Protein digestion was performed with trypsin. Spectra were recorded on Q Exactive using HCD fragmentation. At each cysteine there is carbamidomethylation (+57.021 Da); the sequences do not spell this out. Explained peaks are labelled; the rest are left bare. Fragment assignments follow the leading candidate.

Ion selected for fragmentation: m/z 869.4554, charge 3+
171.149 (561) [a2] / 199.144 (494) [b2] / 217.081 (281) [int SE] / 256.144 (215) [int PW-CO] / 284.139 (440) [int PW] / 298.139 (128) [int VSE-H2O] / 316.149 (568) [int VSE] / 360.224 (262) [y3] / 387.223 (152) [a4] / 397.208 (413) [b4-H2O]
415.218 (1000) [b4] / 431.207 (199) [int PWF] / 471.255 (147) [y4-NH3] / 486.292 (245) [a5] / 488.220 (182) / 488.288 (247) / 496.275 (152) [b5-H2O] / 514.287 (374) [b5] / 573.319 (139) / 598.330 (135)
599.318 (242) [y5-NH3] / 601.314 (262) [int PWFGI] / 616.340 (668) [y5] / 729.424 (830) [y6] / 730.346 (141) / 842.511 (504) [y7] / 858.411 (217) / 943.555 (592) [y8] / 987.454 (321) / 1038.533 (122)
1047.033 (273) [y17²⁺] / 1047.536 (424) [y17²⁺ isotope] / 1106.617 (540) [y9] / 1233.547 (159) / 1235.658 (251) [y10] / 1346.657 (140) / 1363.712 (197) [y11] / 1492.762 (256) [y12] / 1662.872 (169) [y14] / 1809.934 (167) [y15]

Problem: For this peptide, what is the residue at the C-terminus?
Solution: Lysine, written K.

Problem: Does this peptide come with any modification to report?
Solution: No modification to report.

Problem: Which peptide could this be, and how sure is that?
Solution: VVSEVPWFGIEQEYTLLQQNVK, probability 0.99

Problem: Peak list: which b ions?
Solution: b2, b4 and b5.